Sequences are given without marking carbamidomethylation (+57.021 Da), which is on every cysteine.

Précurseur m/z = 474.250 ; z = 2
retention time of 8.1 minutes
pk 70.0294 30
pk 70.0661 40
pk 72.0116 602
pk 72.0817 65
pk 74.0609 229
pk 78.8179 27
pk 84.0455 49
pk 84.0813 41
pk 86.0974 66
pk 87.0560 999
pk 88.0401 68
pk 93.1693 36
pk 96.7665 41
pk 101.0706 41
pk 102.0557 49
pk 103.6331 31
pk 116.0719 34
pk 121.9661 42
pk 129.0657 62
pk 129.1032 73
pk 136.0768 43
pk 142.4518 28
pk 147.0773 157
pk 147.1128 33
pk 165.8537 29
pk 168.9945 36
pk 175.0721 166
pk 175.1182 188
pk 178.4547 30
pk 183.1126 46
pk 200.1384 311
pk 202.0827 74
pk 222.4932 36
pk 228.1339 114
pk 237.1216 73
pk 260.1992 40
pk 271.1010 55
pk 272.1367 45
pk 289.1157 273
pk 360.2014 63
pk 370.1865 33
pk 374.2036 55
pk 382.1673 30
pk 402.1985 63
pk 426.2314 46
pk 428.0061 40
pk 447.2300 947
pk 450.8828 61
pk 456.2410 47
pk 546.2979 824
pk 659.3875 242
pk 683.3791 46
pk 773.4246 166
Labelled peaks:
* 87.0560 = imm N
* 447.2300 = y4
* 546.2979 = y5
* 200.1384 = int(NL-28)
* 289.1157 = b3
* 659.3875 = y6
* 175.1182 = y1
* 175.0721 = b2
* 773.4246 = y7
* 147.0773 = a2
* 228.1339 = int(NL)
* 202.0827 = int(SN)
* 86.0974 = imm L/I
* 72.0817 = imm V
* 402.1985 = b4
* 360.2014 = y3
* 374.2036 = a4
* 271.1010 = b3-18
* 272.1367 = y2-17
Likeliest peptide: SSNLVSANR
Assignment confidence: 99%
Mods: none | Formula: C37H66N14O15 | Matched intensity: 69% | Bonds covered: 6 of 8

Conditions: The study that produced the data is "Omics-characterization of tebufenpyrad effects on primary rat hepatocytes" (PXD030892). The biological material was derived from Rattus norvegicus. The sample: treatment: vehicle (DMSO); dose: 0 µM (1% DMSO); time: 24 h. Digestion protease: trypsin. Mass spectrometer: Q Exactive.